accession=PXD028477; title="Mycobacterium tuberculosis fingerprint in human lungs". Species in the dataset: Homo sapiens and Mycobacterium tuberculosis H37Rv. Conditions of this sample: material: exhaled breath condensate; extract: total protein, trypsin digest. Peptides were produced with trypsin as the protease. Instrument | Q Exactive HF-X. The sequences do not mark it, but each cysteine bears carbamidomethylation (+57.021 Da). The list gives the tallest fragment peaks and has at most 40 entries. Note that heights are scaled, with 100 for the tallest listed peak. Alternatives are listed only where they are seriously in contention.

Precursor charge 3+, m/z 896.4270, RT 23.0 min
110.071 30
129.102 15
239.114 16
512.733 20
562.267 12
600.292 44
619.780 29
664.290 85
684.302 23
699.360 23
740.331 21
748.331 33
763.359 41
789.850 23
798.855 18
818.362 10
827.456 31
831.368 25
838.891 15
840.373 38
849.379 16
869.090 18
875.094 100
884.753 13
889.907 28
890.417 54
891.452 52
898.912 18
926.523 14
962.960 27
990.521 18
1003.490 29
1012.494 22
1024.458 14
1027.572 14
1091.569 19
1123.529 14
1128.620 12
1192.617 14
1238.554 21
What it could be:
  HTTERDFHVDEQTTVKVPMM[Oxidation]NR - 60%
  HTTERDFHVDEQTTVKVPM[Oxidation]MNR - 40%
Same sequence; the site is what is uncertain.
Observed mass: 2686.259 Da
Marked peaks, taking the likeliest candidate:
- 110.07: immonium H
- 239.11: b2
- 512.73: b8^2
- 562.27: b9^2
- 600.29: y5-CH4SO
- 619.78: b10^2
- 664.29: y5
- 684.30: b11^2
- 699.36: y6-CH4SO
- 740.33: b6
- 748.33: b12^2
- 763.36: y6
- 789.85: b13-H2O^2
- 798.86: b13^2
- 827.46: y7-CH4SO
- 840.37: b14-H2O^2
- 849.38: b14^2
- 875.09: p-CH4SO^3
- 889.91: b15-H2O^2
- 890.42: p-H2O^3
- 891.45: y7
- 898.91: b15^2
- 926.52: y8-CH4SO
- 962.96: b16^2
- 990.52: y8
- 1003.49: b17-H2O^2
- 1012.49: b17^2
- 1024.46: b8
- 1027.57: y9-CH4SO
- 1091.57: y9
- 1123.53: b9
- 1128.62: y10-CH4SO
- 1192.62: y10
- 1238.55: b10